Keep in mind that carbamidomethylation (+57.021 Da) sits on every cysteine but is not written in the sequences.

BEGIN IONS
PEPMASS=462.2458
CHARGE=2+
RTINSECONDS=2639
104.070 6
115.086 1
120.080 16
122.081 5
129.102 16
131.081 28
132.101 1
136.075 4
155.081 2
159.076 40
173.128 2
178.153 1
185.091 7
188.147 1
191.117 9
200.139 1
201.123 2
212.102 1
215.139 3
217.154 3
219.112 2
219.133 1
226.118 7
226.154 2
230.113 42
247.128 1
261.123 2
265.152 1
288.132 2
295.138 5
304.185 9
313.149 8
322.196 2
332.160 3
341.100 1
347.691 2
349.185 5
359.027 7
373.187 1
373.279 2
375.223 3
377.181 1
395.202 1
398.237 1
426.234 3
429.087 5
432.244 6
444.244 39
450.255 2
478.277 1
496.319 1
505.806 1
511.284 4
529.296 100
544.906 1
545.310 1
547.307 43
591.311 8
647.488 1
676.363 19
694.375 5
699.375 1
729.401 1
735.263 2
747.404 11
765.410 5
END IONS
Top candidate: SAAFITNSL
Conf.: 99%
Other contenders: none in contention
Calculated monoisotopic mass: 922.4760 Da
Cleavages seen: 6 of 8
Protein match: Solute carrier family 25 member 33 (SLC25A33, Q9BSK2)
Measured neutral mass: 922.477 Da
Residues whose order the peaks leave open: S1-A2, I5-T6
Annotated peaks: 132.101 y1 +L | 219.133 y2 +S | 547.307 y5 +ITN | 694.375 y6 +F | 765.410 y7 +A | 159.076 b2 +SA | 230.113 b3 +A | 377.181 b4 +F | 591.311 b6 +IT | 201.123 y2-H2O | 529.296 y5-H2O | 676.363 y6-H2O | 747.404 y7-H2O | 212.102 b3-H2O | 131.081 a2 | 349.185 a4 | 191.117 internal-AF-CO | 215.139 internal-IT | 219.112 internal-AF | 120.080 imm(F)

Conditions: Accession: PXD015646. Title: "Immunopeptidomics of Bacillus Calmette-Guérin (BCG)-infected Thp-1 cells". Sample conditions: organism: Homo sapiens infected with Mycobacterium bovis BCG; strain: THP-1; material: macrophage-like cells (PMA-differentiated); treatment: infection with BCG-GFP; extract: HLA class I-bound peptides (W6/32 immunoprecipitation); fraction: pooled odd HPLC fractions. Was there a digestion step? No, the peptides were measured without protease treatment. Analysis was carried out on Orbitrap Fusion Lumos.